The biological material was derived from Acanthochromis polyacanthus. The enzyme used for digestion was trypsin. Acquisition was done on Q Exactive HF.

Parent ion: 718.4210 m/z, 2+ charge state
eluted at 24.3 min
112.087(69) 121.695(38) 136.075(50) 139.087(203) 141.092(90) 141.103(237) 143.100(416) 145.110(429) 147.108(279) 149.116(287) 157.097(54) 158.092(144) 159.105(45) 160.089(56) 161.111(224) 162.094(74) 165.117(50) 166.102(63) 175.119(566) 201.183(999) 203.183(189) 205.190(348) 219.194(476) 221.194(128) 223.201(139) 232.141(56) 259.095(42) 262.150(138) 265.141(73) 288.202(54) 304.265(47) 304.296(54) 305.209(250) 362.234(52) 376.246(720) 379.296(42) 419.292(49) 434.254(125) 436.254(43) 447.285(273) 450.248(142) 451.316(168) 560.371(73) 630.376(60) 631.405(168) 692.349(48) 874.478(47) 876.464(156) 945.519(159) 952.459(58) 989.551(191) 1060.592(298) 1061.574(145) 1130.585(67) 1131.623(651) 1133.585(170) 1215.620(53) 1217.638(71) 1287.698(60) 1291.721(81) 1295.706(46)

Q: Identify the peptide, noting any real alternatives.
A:
* [+304.2054]-AALAIQNQFR | 99%

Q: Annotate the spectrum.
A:
* 376.246 = b1
* 175.119 = y1
* 1060.592 = y9
* 447.285 = b2
* 989.551 = y8
* 631.405 = b4
* 876.464 = y7
* 158.092 = y1-NH3
* 450.248 = y3
* 560.371 = b3
* 112.087 = imm R-NH3
* 419.292 = a2
* 692.349 = y5

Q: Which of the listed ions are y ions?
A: y1, y3, y5, y7, y8 and y9.

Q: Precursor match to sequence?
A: The theoretical m/z is 718.4198, which gives an error of +1.7 ppm.

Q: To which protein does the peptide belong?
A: Si:dkey-46i9.1 (A0A3Q1GJR3), residues 63 to 72.

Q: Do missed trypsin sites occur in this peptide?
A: Missed cleavages: none.